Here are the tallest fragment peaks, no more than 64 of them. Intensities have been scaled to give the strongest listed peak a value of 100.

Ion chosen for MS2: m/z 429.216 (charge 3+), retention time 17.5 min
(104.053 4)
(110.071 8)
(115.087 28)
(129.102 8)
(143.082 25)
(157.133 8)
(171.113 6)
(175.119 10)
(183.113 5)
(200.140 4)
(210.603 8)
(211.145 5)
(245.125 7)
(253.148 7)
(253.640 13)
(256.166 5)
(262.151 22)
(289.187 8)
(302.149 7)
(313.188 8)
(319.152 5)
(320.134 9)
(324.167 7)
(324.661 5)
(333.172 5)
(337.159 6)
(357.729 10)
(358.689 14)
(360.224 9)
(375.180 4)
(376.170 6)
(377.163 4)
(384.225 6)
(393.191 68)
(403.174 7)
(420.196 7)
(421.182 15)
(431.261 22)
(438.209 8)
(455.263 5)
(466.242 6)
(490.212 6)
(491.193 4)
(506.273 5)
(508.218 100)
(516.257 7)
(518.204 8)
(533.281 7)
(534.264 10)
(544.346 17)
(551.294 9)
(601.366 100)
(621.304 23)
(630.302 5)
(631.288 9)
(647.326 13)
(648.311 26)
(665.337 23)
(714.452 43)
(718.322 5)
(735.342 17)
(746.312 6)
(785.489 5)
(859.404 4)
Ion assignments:
  175.119 y1 +R
  262.151 y2 +S
  393.191 y3 +M
  508.218 y4 +D
  621.304 y5 +I
  735.342 y6 +N
  337.159 b3 +QAH
  438.209 b4 +T
  551.294 b5 +L
  665.337 b6 +N
  333.172 b6 2+
  245.125 y2-NH3
  375.180 y3-H2O
  376.170 y3-NH3
  490.212 y4-H2O
  491.193 y4-NH3
  302.149 y5-H2O 2+
  718.322 y6-NH3
  466.242 y8-H2O 2+
  319.152 b3-H2O
  320.134 b3-NH3
  420.196 b4-H2O
  421.182 b4-NH3
  210.603 b4-H2O 2+
  533.281 b5-H2O
  534.264 b5-NH3
  647.326 b6-H2O
  648.311 b6-NH3
  324.167 b6-H2O 2+
  324.661 b6-NH3 2+
  104.053 M immonium
  110.071 H immonium
Top hit: QAHTLNIDMSR
Chance of being right: 99%
Mods: none
Bond coverage: 8 of 10
Taxon: Akkermansia muciniphila
Order not shown by the fragments: Q1-H3
Another precursor seems to contribute: AALGLAAAAK, charge 2, m/z 428.77; its peaks: b2 143.082, b3 256.166, y3 289.187, b4 313.188, y4 360.224, y5 431.261, y6 544.346, y7 601.366, y8 714.452, y9 785.489

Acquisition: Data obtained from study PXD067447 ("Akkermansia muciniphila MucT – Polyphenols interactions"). Sample organism: Akkermansia muciniphila ATCC BAA-835. The sample: strain: MucT (ATCC BAA-835); material: cells; medium: basal medium; treatment: vehicle control; time: 12 h. The enzyme used for digestion was trypsin. These are HCD spectra acquired on Orbitrap Exploris 480.